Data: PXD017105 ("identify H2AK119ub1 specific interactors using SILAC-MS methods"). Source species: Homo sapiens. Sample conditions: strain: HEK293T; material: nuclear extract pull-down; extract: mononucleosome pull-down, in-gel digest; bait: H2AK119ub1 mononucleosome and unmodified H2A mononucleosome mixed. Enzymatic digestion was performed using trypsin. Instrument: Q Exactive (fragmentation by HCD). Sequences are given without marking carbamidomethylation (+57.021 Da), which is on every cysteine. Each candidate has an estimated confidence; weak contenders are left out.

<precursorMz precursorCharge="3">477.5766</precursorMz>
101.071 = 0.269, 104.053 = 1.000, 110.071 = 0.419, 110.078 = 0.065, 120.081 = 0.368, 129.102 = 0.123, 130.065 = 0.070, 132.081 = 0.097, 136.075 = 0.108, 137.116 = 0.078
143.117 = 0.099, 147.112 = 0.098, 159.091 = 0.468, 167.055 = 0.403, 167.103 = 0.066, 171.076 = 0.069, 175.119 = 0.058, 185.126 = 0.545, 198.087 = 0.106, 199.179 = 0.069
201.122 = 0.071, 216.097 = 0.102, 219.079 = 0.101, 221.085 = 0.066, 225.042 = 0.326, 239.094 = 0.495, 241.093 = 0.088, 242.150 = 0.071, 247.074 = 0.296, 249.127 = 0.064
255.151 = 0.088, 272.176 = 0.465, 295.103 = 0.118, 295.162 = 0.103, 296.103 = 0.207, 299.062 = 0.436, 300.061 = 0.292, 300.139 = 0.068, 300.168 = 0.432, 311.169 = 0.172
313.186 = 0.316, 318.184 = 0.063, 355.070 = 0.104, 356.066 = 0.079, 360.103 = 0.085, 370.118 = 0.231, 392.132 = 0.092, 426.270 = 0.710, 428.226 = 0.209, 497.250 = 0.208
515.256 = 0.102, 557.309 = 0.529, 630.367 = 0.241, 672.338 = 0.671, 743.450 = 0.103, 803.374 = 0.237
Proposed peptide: WIQSIMDMLQR[+10.0083] (confidence 0.99)
Precursor mass error: -0.4 ppm
Taxon: Homo sapiens
Measured neutral mass: 1429.708 Da
Order not fixed by the main ion series: W1-I2
Matched peaks: 101.071 imm(Q) | 104.053 imm(M) | 159.091 imm(W) | 185.126 y1 | 198.087 internal-QS-H2O | 201.122 internal-SI | 216.097 internal-QS | 219.079 internal-MD-CO | 242.150 internal-IQ | 247.074 internal-MD | 272.176 a2 | 300.168 b2 | 313.186 y2 | 426.270 y3 | 428.226 b3 | 497.250 b4-H2O | 515.256 b4 | 557.309 y4 | 672.338 y5 | 803.374 y6